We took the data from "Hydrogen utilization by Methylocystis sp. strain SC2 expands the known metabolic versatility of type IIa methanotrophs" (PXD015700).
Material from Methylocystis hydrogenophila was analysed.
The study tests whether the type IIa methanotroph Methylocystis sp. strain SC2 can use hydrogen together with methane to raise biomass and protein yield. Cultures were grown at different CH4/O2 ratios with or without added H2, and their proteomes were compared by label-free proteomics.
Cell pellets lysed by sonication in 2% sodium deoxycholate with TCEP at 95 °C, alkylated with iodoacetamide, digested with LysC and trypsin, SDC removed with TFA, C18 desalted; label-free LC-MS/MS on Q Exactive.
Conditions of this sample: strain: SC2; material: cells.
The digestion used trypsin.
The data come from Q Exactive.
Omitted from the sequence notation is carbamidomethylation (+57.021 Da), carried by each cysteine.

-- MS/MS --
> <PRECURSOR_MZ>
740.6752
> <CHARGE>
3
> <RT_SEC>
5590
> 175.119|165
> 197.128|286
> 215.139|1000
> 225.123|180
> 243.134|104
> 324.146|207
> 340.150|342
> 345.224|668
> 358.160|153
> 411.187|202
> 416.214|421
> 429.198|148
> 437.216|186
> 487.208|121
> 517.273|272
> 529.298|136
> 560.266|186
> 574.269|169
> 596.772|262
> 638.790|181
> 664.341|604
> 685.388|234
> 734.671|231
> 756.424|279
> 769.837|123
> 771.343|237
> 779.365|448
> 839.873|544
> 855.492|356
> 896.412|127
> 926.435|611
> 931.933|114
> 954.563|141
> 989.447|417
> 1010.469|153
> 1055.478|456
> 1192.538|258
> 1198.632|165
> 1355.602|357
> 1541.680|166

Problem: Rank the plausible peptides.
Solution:
1) EIDAIHWYHEFDFGN(+0.98)GLR (0.98)

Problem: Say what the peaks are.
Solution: y(1) = 175.119; a(2) = 215.139; b(2)-H2O = 225.123; b(2) = 243.134; int. HW = 324.146; b(3)-H2O = 340.150; y(3) = 345.224; b(3) = 358.160; b(4)-H2O = 411.187; b(4) = 429.198; int. DAIH = 437.216; int. HWY = 487.208; y(5) = 517.273; b(9)-H2O++ = 574.269; y(10)++ = 596.772; b(10)-H2O++ = 638.790; y(6) = 664.341; parent-H2O+++ = 734.671; b(12)-H2O++ = 769.837; y(12)++ = 771.343; y(7) = 779.365; y(13)++ = 839.873; y(14)++ = 896.412; y(8) = 926.435; y(15)++ = 931.933; y(16)++ = 989.447; b(8)-H2O = 1010.469; y(9) = 1055.478; y(10) = 1192.538; y(11) = 1355.602; y(12) = 1541.680

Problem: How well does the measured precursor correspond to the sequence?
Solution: The calculated m/z equals 740.6763; accordingly, the error equals -1.6 ppm.

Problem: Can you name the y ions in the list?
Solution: y1, y3, y5, y6, y7, y8, y9, y10, y11, y12, y13, y14, y15 and y16.